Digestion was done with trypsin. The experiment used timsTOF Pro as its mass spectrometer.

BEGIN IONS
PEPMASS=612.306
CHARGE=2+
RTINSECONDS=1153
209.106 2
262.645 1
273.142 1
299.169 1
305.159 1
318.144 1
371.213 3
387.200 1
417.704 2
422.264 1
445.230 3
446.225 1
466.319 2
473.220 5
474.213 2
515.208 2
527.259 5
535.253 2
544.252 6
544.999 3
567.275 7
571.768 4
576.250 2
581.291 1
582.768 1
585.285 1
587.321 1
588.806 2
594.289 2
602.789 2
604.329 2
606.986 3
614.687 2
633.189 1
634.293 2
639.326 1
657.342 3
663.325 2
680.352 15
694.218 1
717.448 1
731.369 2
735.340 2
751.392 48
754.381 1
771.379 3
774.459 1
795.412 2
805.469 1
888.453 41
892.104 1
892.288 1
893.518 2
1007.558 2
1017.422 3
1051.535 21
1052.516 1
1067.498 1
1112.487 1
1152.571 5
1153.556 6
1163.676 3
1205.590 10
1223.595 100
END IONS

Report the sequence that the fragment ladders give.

From precursor m/z 612.306 and charge 2+, the neutral mass comes to 1222.597 Da.

y series, C-terminal residue first, counted from water plus a proton (19.018):
y? 567.275: +548.257 = a gap, left open
y? 680.352: +113.077 = L/I
y? 751.392: +71.040 = A
y? 888.453: +137.061 = H
y? 1051.535: +163.082 = Y
y? 1152.571: +101.036 = T
Gap from the last y ion to MH+: 71.03 = A

b ions: N-terminus first, starting mass one proton (1.007):
b? 473.220: +472.213 = a gap, left open
b? 544.252: +71.032 = A
b? 657.342: +113.090 = L/I
b? 771.379: +114.037 = N
Last b -> MH+ - H2O (whole peptide): 434.22 = a gap, left open

Sequence with mass gaps: ATYHALN(434.22 Da). L = Leu or Ile.

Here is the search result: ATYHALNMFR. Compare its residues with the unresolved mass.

- MFR: calculated 434.210, observed 434.22
Total: 1222.592 Da calculated, 1222.597 Da from the precursor.

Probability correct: 99%
Ion assignments: 751.392: y6+, 888.453: y7+, 1051.535: y8+, 680.352: y5+, 567.275: y4+, 544.252: b5+, 1152.571: y9+, 473.220: b4+, 771.379: b7+, 657.342: b6+, 209.106: internal HA, 663.325: y5-NH3+, 639.326: b6-H2O+, 318.144: b3-H2O+, 305.159: y2-NH3+